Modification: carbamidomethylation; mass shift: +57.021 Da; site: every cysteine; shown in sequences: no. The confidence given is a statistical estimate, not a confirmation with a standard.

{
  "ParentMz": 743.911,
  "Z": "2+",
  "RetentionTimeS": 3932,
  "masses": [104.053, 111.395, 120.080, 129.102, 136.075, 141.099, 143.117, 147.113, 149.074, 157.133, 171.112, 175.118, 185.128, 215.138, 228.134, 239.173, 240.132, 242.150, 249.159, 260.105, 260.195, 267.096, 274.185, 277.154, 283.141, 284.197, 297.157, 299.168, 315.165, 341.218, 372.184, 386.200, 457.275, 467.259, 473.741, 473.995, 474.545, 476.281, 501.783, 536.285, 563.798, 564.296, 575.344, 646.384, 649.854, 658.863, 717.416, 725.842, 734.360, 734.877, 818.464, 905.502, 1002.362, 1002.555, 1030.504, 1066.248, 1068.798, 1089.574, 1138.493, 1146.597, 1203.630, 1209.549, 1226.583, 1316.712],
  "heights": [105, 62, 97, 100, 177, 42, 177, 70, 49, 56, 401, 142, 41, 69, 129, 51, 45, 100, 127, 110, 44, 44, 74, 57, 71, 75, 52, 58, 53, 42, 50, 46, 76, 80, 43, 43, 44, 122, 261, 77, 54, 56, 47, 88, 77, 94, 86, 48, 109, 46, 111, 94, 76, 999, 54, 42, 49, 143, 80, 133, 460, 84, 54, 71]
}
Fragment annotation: 175.12: y1 +R; 476.28: y4 +STL; 575.34: y5 +V; 646.38: y6 +A; 717.42: y7 +A; 818.46: y8 +T; 905.50: y9 +S; 1002.56: y10 +P; 501.78: y10^2; 1089.57: y11 +S; 1146.60: y12 +G; 1203.63: y13 +G; 1316.71: y14 +L; 658.86: y14^2; 171.11: b2 +VA; 284.20: b3 +L; 341.22: b4 +G; 536.29: y11-18^2; 649.85: y14-18^2; 467.26: b6-18; 143.12: a2; 157.13: internal AL-28; 185.13: internal AL; 215.14: internal TL; 228.13: internal LGG; 242.15: internal ALG; 299.17: internal ALGG; 315.17: internal LGGS
Proposed peptide: VALGGSPSTAAVSTLR, probability 99%
PTMs: none | Calculated monoisotopic mass: 1485.8151 Da | Measured neutral mass: 1485.807 Da

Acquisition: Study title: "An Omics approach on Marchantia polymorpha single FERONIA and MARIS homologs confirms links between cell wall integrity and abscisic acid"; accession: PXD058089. Sample from Marchantia polymorpha. The digestion used trypsin. Mass spectrometer Q Exactive Plus, fragmentation HCD.